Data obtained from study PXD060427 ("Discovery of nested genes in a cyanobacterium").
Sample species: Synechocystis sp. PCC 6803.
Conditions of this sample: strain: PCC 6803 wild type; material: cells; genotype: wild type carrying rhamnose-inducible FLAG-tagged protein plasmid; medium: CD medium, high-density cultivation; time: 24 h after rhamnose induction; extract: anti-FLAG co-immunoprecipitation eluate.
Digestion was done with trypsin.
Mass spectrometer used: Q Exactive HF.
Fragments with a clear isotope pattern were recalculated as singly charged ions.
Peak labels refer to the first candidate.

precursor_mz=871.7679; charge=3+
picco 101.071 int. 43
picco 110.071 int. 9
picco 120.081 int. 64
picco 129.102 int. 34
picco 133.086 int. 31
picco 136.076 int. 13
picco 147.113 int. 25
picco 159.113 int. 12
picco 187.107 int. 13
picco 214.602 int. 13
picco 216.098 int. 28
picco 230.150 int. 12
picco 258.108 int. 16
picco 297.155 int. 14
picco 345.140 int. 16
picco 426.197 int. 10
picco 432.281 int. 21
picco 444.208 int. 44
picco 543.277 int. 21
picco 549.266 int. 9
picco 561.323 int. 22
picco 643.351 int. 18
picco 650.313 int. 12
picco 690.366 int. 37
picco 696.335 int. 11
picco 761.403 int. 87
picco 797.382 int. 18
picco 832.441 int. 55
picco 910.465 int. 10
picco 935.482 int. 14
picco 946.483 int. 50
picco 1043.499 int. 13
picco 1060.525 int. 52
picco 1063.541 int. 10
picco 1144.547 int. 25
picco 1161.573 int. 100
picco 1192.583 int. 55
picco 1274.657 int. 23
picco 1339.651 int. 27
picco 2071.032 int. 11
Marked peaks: 147.113 y1 +K, 432.281 y4 +VSV, 561.323 y5 +E, 690.366 y6 +E, 761.403 y7 +A, 832.441 y8 +A, 946.483 y9 +N, 1060.525 y10 +N, 1161.573 y11 +T, 1274.657 y12 +L, 2071.032 y18, 187.107 b2 +VS, 444.208 b4 +QE, 543.277 b5 +V, 935.482 b8 +TKY, 1063.541 b9 +Q, 1192.583 b10 +E, 1339.651 b11 +F, 129.102 y1-H2O, 1043.499 y10-NH3, 1144.547 y11-NH3, 297.155 b3-H2O, 426.197 b4-H2O, 159.113 a2, 216.098 SQ internal, 230.150 TK internal, 258.108 QE internal, 345.140 SQE internal, 549.266 KYQE internal, 101.071 Imm-Q, 120.081 Imm-F, 136.076 Imm-Y
Plausible peptides:
* VSQEVTKYQEFLTNNAAEEVSVK, probability 90%
Elemental formula: C114H181N29O41
Precursor mass error: -5.8 ppm
Share of listed intensity explained: 89%
Cleavages seen: 16 of 22
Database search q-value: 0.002
From protein: Small ribosomal subunit protein bS6 (rpsF, P73636)
Neutral mass: 2612.282 Da
Residues the ladder does not order: V1-S2, Q3-E4, T6-Y8, V20-V22